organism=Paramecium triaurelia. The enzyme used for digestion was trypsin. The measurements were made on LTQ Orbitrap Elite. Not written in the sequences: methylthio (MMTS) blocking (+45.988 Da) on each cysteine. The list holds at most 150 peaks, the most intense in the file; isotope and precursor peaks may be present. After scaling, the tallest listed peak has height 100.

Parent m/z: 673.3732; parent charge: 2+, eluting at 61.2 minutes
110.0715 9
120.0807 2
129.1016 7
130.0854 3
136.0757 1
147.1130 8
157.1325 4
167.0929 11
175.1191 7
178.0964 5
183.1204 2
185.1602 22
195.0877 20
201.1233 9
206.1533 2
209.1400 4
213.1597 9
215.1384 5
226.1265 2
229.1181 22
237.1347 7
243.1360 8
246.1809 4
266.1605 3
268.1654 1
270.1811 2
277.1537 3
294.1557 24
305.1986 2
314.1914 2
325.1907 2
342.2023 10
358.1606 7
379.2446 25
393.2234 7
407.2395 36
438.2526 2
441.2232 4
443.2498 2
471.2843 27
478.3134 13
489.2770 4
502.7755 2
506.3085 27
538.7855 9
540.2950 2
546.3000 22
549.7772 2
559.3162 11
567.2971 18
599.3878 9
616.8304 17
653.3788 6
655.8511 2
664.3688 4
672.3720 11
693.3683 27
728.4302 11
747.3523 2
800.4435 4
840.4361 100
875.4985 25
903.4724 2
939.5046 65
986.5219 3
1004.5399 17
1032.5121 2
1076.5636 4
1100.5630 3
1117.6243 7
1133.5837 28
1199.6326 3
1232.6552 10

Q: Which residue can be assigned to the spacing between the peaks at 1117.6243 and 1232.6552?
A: The distance between the peaks is 115.0309, which fits the residue mass of aspartate (D), 115.0269.

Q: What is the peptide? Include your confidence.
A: IDLEFEKPQVK
Probability: 0.99

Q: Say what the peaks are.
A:
120.0807  immonium F
129.1016  y1-H2O
130.0854  y1-NH3
147.1130  y1
201.1233  a2
229.1181  b2
246.1809  y2
342.2023  b3
358.1606  internal DLE
438.2526  y7(2+)
502.7755  y8(2+)
559.3162  y9(2+)
599.3878  y5
616.8304  y10(2+)
664.3688  parent-H2O(2+)
728.4302  y6
747.3523  b6
875.4985  y7
986.5219  y8-H2O
1004.5399  y8
1100.5630  b9
1117.6243  y9
1199.6326  b10
1232.6552  y10